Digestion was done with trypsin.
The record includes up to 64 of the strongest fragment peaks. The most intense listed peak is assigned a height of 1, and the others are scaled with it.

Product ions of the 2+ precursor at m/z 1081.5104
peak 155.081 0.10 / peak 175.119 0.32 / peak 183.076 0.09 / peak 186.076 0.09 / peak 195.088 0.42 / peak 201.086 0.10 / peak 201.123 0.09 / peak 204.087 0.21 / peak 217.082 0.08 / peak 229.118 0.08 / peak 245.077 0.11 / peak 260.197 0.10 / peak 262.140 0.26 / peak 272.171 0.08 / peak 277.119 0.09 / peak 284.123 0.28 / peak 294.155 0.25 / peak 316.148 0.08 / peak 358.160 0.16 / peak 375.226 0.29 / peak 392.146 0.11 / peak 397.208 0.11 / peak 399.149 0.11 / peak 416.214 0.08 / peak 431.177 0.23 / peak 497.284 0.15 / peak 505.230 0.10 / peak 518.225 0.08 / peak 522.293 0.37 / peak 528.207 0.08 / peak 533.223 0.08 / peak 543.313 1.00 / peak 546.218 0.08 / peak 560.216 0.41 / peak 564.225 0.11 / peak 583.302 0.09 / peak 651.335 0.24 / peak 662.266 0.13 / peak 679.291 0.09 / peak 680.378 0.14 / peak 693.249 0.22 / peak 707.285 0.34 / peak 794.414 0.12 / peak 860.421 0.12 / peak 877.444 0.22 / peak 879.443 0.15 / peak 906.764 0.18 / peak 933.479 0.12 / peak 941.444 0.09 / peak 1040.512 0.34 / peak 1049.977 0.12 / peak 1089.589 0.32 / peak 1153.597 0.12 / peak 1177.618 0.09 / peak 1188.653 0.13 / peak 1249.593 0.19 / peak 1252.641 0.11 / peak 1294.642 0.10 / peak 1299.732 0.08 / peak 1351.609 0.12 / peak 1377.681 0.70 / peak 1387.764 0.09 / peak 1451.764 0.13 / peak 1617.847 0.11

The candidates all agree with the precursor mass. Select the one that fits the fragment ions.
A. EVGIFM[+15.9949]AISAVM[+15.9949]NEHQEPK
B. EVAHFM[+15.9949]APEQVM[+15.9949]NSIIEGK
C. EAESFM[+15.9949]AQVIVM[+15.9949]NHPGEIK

Choose C, EAESFM[+15.9949]AQVIVM[+15.9949]NHPGEIK.

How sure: 0.90
Matched peaks:
183.076: b2-18
201.086: b2
260.197: y2
284.123: internal-PGE
397.208: internal-PGEI
399.149: b4-18
543.313: y5
546.218: b5-18
564.225: b5
680.378: y6
693.249: b6-18
794.414: y7
941.444: y8
1040.512: y9
1153.597: y10
1351.609: b12-17
1387.764: y13-64
1451.764: y13